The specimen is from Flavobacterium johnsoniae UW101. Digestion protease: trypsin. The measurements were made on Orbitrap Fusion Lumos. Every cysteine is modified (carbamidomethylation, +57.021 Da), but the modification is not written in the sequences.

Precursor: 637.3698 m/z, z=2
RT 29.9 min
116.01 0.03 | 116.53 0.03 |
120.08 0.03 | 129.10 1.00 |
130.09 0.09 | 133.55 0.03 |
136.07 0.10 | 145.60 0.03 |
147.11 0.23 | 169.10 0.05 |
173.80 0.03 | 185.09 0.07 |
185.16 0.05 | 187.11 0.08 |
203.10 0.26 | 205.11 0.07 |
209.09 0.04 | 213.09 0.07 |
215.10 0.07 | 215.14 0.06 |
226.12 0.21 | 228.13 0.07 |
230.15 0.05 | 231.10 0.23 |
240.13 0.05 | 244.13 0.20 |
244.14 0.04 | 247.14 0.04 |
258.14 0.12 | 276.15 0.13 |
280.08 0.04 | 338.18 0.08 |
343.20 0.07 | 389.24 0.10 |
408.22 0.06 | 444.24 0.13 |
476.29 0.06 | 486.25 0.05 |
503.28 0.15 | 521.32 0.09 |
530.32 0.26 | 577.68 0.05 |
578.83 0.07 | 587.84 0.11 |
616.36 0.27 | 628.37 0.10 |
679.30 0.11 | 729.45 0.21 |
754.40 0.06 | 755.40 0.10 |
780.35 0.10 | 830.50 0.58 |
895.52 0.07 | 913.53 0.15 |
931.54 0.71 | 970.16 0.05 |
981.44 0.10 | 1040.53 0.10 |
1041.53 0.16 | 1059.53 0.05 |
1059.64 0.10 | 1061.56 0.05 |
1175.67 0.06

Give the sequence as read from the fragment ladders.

The precursor sits at m/z 637.3698 with charge 2+, so the neutral mass is 1272.725 Da.

y ladder, read from the C-terminal end, beginning with water plus a proton (19.018):
y1 147.11: +128.09 = K
y2 276.15: +129.04 = E
y3 389.24: +113.09 = L/I
y4 503.28: +114.04 = N
y5 616.36: +113.08 = L/I
y6 729.45: +113.09 = L/I
y7 830.50: +101.05 = T
y8 931.54: +101.04 = T
y9 1059.64: +128.10 = K
MH+ exceeds the last y ion by 214.09, corresponding to a gap that fits D + V (order open)

For the b series, read from the N-terminus and start from a proton (1.007):
b2 215.10: +214.09 = a gap that fits D + V (order open)
b3 343.20: +128.10 = K
b4 444.24: +101.04 = T

What the steps support is [214.09 Da]KTTLLNLEK; they leave the rest open. L stands for leucine or isoleucine, which have the same mass.

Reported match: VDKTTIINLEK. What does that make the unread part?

214.09: VD, 214.095 by calculation
The peptide's calculated mass is 1272.729 Da.

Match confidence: near certain
Ion assignments:
129.10 → y1-H2O
130.09 → y1-NH3
147.11 → y1
185.09 → internal TT-H2O
187.11 → a2
203.10 → internal TT
215.10 → b2
215.14 → internal TI
228.13 → internal IN
230.15 → internal KT
244.13 → internal DK
258.14 → y2-H2O
276.15 → y2
343.20 → b3
389.24 → y3
444.24 → b4
486.25 → y4-NH3
503.28 → y4
521.32 → y9-H2O++
530.32 → y9++
578.83 → y10-H2O++
587.84 → y10++
616.36 → y5
628.37 → prec-H2O++
729.45 → y6
830.50 → y7
913.53 → y8-H2O
931.54 → y8
1059.64 → y9